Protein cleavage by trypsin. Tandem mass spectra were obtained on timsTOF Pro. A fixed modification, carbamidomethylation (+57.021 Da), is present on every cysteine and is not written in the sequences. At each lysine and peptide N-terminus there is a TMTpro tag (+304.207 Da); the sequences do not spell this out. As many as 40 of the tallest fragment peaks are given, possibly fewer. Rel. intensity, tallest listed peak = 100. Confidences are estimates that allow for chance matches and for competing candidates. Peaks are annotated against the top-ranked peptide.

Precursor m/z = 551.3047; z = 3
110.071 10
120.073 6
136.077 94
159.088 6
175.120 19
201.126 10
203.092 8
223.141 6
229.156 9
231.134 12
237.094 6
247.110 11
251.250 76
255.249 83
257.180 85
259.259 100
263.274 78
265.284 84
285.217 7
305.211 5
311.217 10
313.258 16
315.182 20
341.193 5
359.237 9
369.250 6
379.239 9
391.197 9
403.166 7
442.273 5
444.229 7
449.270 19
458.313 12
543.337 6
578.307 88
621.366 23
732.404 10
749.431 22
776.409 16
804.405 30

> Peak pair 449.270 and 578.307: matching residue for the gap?
Observed difference: 129.037. Matching residue: glutamate (E). Residue mass: 129.043.

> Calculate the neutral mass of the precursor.
Result 1650.892 Da; calc: (m/z − 1.00728) × 3.

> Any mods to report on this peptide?
No, none.

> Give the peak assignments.
imm Y 136.077
y1 175.120
y3 359.237
int VQY 391.197
b2 449.270
y4 458.313
b3 578.307
y5 621.366
y6-NH3 732.404
y6 749.431
a5 776.409
b5 804.405

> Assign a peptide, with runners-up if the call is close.
1. SGEPEVQYVALR - 99%

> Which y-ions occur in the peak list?
y1, y3, y4, y5 and y6.

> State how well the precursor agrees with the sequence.
The calculated value is m/z 551.3040, and the resulting error is +1.3 ppm.